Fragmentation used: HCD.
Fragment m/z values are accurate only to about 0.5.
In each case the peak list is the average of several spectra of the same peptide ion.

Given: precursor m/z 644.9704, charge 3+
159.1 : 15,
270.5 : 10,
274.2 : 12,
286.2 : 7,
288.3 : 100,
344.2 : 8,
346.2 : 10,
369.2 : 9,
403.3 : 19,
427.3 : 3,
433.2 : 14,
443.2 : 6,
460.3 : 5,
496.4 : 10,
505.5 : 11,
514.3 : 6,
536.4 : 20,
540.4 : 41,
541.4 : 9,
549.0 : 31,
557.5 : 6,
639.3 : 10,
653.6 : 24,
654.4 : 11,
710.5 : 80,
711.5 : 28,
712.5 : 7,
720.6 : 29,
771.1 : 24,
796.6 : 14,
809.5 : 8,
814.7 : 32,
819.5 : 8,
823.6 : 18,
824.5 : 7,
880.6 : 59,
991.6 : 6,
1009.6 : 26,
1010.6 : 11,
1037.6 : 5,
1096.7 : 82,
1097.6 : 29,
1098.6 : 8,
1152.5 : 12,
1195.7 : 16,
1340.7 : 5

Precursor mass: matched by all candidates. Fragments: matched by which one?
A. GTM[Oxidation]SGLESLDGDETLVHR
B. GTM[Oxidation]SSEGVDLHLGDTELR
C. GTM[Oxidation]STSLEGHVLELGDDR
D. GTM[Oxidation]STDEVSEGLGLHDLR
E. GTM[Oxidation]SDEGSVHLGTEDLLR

D = GTM[Oxidation]STDEVSEGLGLHDLR. A count of matched b and y ions gives 3 for A, 6 for B, 7 for C, 17 for D and 7 for E.

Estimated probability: 0.99
Peaks accounted for: 288.3 -> y2 | 403.3 -> y3 | 540.4 -> y4 | 653.6 -> y5 | 710.5 -> y6 | 823.6 -> y7 | 880.6 -> y8 | 1009.6 -> y9 | 505.5 -> y9++ | 1096.7 -> y10 | 549.0 -> y10++ | 1195.7 -> y11 | 720.6 -> y13++ | 771.1 -> y14++ | 514.3 -> y14+++ | 814.7 -> y15++ | 159.1 -> b2 | 991.6 -> y9-H2O | 496.4 -> y9-H2O++ | 819.5 -> b8-H2O | 809.5 -> a8 | 639.3 -> parent-H2O+++ | 541.4 -> y4 iso1 | 654.4 -> y5 iso1 | 711.5 -> y6 iso1 | 824.5 -> y7 iso1 | 1010.6 -> y9 iso1 | 1097.6 -> y10 iso1